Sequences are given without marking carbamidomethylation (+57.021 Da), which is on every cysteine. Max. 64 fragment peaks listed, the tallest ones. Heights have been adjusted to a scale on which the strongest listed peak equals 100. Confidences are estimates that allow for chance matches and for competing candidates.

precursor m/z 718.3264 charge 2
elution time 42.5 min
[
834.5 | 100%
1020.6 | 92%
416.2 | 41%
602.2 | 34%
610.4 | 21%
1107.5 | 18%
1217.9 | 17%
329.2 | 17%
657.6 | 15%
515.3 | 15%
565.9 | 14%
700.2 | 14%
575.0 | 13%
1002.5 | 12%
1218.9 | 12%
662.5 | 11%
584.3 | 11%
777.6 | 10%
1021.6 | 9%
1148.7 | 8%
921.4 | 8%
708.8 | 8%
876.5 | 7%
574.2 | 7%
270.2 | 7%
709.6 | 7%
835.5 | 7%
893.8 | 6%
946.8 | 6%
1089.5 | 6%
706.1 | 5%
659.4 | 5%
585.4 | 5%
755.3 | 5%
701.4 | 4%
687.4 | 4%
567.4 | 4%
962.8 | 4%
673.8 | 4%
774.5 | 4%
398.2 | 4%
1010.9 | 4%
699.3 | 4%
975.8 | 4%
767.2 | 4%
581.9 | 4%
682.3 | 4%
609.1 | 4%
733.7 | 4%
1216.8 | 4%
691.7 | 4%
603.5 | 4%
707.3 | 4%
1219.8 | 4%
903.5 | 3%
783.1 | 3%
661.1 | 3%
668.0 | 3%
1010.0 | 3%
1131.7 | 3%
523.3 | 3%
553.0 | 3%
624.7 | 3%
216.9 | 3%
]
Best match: DTAQWGDFVSGPR
How sure: almost certain, 99%
Formula: C63H90N18O21 | Bond coverage: 8 of 12 | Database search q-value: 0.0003 | Measured neutral mass: 1434.638 Da
What each peak is:
834.5 y8+
1020.6 y9+
416.2 y4+ or b4+
602.2 b5+
610.4 y11++
1107.5 b10+
329.2 y3+
515.3 y5+
565.9 y10-H2O++
575.0 y10++
1002.5 b9-H2O+ or y9-H2O+
662.5 y6+
584.3 b5-H2O+
777.6 y7+
1021.6 y9+ M+1
1148.7 y10+
921.4 b8+
574.2 a5+
270.2 b3-H2O+
835.5 y8+ M+1
1089.5 b10-H2O+
659.4 b6+
774.5 b7+
903.5 b8-H2O+

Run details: The sample originates from Bacillus subtilis subsp. subtilis str. 168. Sample details: strain: 168 trp+; material: cells (intracellular proteins); extract: Arg-C digest; method: LTQ Orbitrap Elite, CID. Method used for fragmentation: CID. The fragment scans are low resolution (about ±0.5 m/z).